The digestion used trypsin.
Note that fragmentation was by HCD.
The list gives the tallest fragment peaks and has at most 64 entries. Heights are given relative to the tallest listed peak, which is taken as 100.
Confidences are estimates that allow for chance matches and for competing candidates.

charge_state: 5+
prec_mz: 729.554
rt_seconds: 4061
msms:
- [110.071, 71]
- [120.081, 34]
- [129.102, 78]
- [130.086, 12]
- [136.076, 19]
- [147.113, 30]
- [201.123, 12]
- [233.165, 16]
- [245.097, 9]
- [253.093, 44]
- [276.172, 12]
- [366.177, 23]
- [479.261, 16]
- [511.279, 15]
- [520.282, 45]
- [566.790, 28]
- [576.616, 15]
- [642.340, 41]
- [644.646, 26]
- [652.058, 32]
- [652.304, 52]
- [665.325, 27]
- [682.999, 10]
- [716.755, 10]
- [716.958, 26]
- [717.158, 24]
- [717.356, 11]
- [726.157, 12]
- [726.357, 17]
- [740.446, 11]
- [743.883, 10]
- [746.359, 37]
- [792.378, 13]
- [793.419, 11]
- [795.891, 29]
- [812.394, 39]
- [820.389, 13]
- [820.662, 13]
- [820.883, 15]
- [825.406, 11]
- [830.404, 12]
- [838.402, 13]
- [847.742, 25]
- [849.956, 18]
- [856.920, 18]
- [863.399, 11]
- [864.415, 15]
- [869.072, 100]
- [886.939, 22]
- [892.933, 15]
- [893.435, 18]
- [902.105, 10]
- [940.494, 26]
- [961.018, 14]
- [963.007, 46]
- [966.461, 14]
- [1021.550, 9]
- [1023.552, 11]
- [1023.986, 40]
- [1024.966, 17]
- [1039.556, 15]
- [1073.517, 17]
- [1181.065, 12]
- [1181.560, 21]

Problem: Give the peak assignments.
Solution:
| m/z | ion |
|---|---|
| 869.072 | y22^3 |
| 129.102 | y1-H2O |
| 110.071 | imm. H |
| 520.282 | b9^2 |
| 253.093 | b2 |
| 1023.986 | y17^2 |
| 812.394 | b7 |
| 746.359 | y12^2 |
| 120.081 | imm. F |
| 147.113 | y1 |
| 795.891 | y13^2 |
| 566.790 | y9^2 |
| 665.325 | b6 |
| 716.958 | prec-CH4SO^5+i |
| 644.646 | y16^3 |
| 940.494 | b8 |
| 717.158 | prec-CH4SO^5+2i |
| 366.177 | b3 |
| 1181.560 | y20^2+i |
| 856.920 | b15^2 |
| 893.435 | y15^2+i |
| 726.357 | prec-NH3^5+i |
| 1073.517 | y18^2 |
| 479.261 | b4 |
| 511.279 | b9-H2O^2 |
| 864.415 | y14^2 |
| 1039.556 | b9 |
| 576.616 | y14^3 |
| 892.933 | y15^2 |
| 966.461 | y16^2 |
| 201.123 | internal TV |
| 276.172 | internal FK |
| 130.086 | y1-NH3 |
| 1181.065 | y20^2 |
| 726.157 | prec-NH3^5 |
| 717.356 | prec-CH4SO^5+3i |
| 716.755 | prec-CH4SO^5 |
| 245.097 | internal PM[Oxidation] |
| 1021.550 | b9-H2O |

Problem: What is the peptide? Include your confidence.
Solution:
1) HDIIGEFKVPM[Oxidation]NTVDFGHVTEEWRDLQSAEK [confident]

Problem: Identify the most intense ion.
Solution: The annotation at m/z 869.072 is y22^3, which stands for the last 22 residues (PMNTVDFGHVTEEWRDLQSAEK), charge 3+.

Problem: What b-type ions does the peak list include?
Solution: b2, b3, b4, b6, b7, b8, b9 and b15.

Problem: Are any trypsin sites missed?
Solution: The enzyme failed to cut after K8 and R24, giving a count of 2.